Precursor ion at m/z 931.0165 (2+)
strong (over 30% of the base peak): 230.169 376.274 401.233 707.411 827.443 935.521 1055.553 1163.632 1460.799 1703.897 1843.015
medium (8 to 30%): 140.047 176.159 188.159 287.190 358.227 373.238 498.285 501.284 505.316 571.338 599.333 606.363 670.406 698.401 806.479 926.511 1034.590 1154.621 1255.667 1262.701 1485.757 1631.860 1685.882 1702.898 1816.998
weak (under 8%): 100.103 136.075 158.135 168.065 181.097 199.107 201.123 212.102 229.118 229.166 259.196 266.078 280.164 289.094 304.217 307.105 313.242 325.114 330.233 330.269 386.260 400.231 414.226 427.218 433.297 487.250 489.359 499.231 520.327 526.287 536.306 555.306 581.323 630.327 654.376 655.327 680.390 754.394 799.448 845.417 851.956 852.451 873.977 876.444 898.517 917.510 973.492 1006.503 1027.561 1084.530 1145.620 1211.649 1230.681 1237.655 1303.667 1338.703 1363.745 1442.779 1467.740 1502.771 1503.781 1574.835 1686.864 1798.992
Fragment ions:
181.097 → internal PT-H2O
199.107 → internal PT
201.123 → internal TV
212.102 → internal NP
229.118 → internal VE
230.169 → whole tag
259.196 → a1
287.190 → b1
373.238 → a2
376.274 → y1
401.233 → b2
427.218 → internal PTVE
498.285 → b3
505.316 → y2
526.287 → internal PTVEV
571.338 → a4
581.323 → b4-H2O
599.333 → b4
606.363 → y3
655.327 → internal PTVEVE
670.406 → a5
680.390 → b5-H2O
698.401 → b5
707.411 → y4
799.448 → a6
806.479 → y5
827.443 → b6
898.517 → a7
917.510 → y6-H2O
926.511 → b7
935.521 → y6
1027.561 → a8
1034.590 → y7
1055.553 → b8
1145.620 → y8-H2O
1154.621 → b9
1163.632 → y8
1237.655 → b10-H2O
1255.667 → b10
1262.701 → y9
1338.703 → b11-H2O
1363.745 → y10
1442.779 → y11-H2O
1460.799 → y11
1467.740 → b12-H2O
1485.757 → b12
1574.835 → y12
Leading candidate: [TMT6plex]-GNPTVEVEVTTEK[TMT6plex] - 0.99
PTMs: a TMT 6/10/11-plex tag on the N-terminus and a TMT 6/10/11-plex tag on K13; Formula: C75[13C]8H139N17[15N]2O28; Monoisotopic mass: 1860.0246 Da; Mass error: -3.3 ppm; Backbone bonds with an ion: 12 of 12; Protein: Enolase (NEMVEDRAFT_v1g229475, A7S5Z0); Species: Nematostella vectensis; Observed mass: 1860.018 Da; Order not fixed by the main ion series: none

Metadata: This one is from Nematostella vectensis. The sample: material: decellularized mesoglea (extracellular matrix). Protease: trypsin. Acquisition instrument: Q Exactive.